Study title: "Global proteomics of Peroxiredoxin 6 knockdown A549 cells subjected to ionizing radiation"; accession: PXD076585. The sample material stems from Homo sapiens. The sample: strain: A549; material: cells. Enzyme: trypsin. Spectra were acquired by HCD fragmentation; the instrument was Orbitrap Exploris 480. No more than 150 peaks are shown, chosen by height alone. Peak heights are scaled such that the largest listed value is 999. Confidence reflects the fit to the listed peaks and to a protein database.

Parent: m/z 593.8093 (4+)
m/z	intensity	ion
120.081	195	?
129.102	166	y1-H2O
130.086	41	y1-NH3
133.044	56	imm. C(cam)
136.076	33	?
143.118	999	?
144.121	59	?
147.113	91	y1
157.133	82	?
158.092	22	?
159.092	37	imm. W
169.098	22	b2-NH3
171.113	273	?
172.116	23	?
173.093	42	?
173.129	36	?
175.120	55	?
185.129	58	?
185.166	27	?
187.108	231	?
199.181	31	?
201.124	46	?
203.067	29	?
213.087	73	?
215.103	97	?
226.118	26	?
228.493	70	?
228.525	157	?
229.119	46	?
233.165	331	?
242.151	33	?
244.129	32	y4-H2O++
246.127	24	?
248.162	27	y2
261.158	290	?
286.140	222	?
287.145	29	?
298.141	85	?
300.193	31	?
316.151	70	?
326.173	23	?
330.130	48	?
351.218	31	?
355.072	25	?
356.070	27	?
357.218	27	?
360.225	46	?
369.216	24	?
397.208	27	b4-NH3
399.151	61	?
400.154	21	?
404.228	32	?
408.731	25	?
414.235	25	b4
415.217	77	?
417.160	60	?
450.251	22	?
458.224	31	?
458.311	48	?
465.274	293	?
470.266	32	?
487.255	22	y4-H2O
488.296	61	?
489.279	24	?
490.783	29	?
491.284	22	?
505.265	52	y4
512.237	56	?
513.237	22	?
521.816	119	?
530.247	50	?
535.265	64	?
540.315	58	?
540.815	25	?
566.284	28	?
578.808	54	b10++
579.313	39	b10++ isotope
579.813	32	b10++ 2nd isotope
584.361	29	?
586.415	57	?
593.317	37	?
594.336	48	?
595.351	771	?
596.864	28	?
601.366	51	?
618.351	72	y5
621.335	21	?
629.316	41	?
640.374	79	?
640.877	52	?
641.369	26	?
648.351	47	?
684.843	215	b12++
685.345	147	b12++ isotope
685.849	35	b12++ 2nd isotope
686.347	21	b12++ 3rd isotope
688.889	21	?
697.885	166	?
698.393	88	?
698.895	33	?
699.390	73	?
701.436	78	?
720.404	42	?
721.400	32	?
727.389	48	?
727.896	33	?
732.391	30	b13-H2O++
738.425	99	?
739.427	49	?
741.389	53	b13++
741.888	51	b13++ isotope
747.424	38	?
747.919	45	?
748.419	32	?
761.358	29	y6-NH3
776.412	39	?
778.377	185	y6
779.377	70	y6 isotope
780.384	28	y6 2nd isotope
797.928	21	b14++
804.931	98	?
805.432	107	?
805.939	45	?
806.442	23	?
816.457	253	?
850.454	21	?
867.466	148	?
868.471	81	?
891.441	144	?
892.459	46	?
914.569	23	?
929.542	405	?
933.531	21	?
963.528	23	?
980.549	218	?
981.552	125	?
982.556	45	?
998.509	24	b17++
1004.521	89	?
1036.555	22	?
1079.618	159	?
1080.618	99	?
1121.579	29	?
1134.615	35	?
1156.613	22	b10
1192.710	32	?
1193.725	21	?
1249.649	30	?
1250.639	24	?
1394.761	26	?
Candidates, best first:
1. KGLDWVKEEAPDILC[Carbamidomethyl]LQETK	0.90
Modified residues: carbamidomethylation on C15
Calculated monoisotopic mass: 2371.2093 Da
Error: -0.5 ppm
Intensity explained: 15%
Cleavages seen: 10 of 19
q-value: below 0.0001
Species: Homo sapiens
Probably mixed in: GLDVDSLVIEHIQVNK (3+, m/z 593.66): b2 171.11, y2 261.16, b3 286.14, y3 360.23, y5 601.37, y6 738.43, y10 1192.71